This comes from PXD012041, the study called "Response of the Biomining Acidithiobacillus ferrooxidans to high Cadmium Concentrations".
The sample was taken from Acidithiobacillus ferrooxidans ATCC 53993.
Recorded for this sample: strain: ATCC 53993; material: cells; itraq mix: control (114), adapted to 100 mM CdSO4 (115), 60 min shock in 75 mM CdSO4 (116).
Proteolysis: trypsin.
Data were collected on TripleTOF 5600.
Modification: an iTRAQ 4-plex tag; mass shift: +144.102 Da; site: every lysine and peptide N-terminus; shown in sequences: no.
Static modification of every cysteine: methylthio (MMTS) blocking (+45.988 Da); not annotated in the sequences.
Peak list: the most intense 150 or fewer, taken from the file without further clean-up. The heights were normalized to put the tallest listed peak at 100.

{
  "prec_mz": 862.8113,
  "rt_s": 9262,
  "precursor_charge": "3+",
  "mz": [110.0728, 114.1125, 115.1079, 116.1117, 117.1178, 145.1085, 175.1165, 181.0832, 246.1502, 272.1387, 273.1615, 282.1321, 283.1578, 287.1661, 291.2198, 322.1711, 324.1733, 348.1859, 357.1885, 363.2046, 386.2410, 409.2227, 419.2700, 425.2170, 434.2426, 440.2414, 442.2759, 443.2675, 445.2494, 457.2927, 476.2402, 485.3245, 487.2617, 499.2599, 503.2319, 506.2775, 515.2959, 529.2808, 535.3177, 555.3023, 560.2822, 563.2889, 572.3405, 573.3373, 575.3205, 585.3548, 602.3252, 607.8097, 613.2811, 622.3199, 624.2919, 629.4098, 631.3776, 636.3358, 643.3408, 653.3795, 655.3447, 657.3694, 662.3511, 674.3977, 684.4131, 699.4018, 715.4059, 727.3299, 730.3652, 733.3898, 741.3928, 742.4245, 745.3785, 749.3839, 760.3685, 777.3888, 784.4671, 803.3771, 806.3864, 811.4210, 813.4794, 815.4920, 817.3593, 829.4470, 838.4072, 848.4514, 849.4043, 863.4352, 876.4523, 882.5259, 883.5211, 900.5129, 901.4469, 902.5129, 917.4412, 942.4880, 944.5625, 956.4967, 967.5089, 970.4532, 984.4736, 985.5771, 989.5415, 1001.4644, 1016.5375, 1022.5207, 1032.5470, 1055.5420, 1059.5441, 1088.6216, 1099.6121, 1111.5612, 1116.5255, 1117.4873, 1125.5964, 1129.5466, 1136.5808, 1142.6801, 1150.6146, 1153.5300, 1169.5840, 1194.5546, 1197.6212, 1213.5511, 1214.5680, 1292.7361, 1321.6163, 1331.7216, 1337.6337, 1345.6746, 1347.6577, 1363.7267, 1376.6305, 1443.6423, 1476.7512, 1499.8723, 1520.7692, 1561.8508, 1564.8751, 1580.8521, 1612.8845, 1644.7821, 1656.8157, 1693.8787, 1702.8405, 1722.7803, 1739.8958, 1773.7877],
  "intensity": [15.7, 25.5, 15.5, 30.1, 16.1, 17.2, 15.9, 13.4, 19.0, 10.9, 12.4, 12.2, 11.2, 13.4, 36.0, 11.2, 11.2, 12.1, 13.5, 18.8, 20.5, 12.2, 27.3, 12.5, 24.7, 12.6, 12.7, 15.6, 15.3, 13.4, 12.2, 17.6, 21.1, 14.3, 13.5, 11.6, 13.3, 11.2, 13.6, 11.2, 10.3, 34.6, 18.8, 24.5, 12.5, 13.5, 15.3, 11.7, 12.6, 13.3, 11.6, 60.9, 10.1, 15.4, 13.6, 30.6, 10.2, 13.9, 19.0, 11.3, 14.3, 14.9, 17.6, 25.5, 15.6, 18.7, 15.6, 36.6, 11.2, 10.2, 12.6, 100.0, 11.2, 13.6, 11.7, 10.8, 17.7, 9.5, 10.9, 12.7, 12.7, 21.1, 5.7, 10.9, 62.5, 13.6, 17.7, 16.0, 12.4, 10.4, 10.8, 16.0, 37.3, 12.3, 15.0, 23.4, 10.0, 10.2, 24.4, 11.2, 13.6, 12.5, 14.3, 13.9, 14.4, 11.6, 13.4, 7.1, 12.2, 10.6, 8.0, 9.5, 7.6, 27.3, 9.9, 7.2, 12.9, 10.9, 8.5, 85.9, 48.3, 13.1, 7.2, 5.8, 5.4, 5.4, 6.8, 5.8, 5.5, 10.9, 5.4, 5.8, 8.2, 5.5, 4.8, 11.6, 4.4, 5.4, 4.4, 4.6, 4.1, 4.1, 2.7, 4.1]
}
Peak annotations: 114.1125 (tag reporter) | 115.1079 (tag reporter) | 116.1117 (tag reporter) | 117.1178 (tag reporter) | 145.1085 (tag ion) | 291.2198 (y1) | 419.2700 (y3) | 563.2889 (b4) | 629.4098 (y5) | 662.3511 (b5) | 777.3888 (b6) | 876.4523 (b7) | 944.5625 (y8) | 989.5415 (b8) | 1088.6216 (b9) | 1142.6801 (y10) | 1580.8521 (y15-NH3)
First choice: AFAEVDVIVGPTTPTPAFPLGAK
Conf.: 99%
PTMs: only the fixed ones
Formula: C116[13C]6H192N26[15N]2O33
Calculated mass: 2585.4349 Da
Cleavages seen: 11 of 22
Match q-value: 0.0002
Species: Acidithiobacillus ferrooxidans
Precursor neutral mass: 2585.412 Da
Residues the ladder does not order: A1-E4, G10-T13, P14-T15, P16-F18, P19-L20, G21-A22